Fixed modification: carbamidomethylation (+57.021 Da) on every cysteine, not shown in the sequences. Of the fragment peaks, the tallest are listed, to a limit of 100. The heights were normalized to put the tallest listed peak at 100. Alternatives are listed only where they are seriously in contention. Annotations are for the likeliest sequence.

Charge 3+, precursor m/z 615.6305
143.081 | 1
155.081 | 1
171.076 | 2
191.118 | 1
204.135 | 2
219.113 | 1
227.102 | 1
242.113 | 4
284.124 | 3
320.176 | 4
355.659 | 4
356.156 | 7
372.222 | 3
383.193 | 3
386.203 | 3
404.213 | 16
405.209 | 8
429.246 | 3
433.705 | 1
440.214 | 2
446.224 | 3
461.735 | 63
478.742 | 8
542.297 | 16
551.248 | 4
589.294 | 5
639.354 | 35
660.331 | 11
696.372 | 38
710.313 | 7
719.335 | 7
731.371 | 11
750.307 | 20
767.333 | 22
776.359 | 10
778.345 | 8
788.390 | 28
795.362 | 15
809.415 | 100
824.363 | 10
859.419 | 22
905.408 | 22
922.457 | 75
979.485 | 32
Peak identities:
204.14 → y2
372.22 → y4
429.25 → y5
542.30 → y6
639.35 → y7
320.18 → y7++
696.37 → y8
809.42 → y9
405.21 → y9++
922.46 → y10
461.74 → y10++
979.49 → y11
383.19 → b4
440.21 → b5
795.36 → b9
778.35 → b9-NH3
905.41 → b11-H2O
143.08 → GP[Oxidation]-CO internal
155.08 → GP internal
171.08 → GP[Oxidation] internal
227.10 → P[Oxidation]P[Oxidation] internal
242.11 → GPS internal
284.12 → GP[Oxidation]P[Oxidation] internal
356.16 → PSGN internal
551.25 → P[Oxidation]P[Oxidation]GPP[Oxidation]G internal
Best match: VGP[Oxidation]P[Oxidation]GPSGNAGP[Oxidation]P[Oxidation]GPP[Oxidation]GPAGK (0.70)
Measured neutral mass: 1843.870 Da

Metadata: The origin of the sample is Homo sapiens. Sample conditions: clinical group: ovarian cancer metastasis; extract: ECM enrichment, urea solubilization, trypsin digest. Digestion protease: trypsin. Note that the instrument was Q Exactive.